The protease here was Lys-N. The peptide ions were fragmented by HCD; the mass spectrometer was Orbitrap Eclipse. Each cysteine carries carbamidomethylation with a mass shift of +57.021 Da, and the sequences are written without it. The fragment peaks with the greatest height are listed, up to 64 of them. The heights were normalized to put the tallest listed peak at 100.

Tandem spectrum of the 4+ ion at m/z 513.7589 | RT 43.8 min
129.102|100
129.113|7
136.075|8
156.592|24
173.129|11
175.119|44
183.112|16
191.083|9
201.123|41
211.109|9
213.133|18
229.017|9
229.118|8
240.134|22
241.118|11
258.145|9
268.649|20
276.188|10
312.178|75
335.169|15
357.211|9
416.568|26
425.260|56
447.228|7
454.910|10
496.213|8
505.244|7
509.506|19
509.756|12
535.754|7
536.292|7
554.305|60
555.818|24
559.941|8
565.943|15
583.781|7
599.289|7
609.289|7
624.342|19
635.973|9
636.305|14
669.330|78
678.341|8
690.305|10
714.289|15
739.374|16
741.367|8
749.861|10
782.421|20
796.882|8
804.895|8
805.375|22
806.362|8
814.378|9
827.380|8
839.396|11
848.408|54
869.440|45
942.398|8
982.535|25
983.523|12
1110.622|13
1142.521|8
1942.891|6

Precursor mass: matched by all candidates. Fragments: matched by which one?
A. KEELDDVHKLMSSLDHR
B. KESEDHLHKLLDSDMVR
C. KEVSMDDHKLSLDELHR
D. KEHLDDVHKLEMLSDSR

C, peptide KEVSMDDHKLSLDELHR. The number of matched b and y ions is 4 for A, 3 for B, 27 for C and 2 for D.

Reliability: 99%
What each peak is: y5 = 669.330, y2 = 312.178, y4 = 554.305, y3 = 425.260, y14++ = 848.408, y7 = 869.440, y1 = 175.119, internal LS = 201.123, y10+++ = 416.568, y8 = 982.535, y2++ = 156.592, y9++ = 555.818, b2-H2O = 240.134, b14-H2O++ = 805.375, y4-H2O++ = 268.649, y6 = 782.421, precursor-NH3++++ = 509.506, y10++ = 624.342, y3++ = 213.133, y12++ = 739.374, internal LS-H2O = 183.112, y14+++ = 565.943, y5++ = 335.169, y9 = 1110.622, precursor-NH3++++ iso1 = 509.756, b2-NH3 = 241.118, internal LS-CO = 173.129, y14-H2O++ = 839.396, b6 = 690.305, y11+++ = 454.910, b13++ = 749.861, b3 = 357.211, b2 = 258.145, b14++ = 814.378, internal EV-H2O = 211.109, internal EV = 229.118, y13++ = 804.895, b8 = 942.398, internal DDHK = 496.213, b9++ = 535.754, b10-NH3++ = 583.781, imm R = 129.113, y4-H2O = 536.292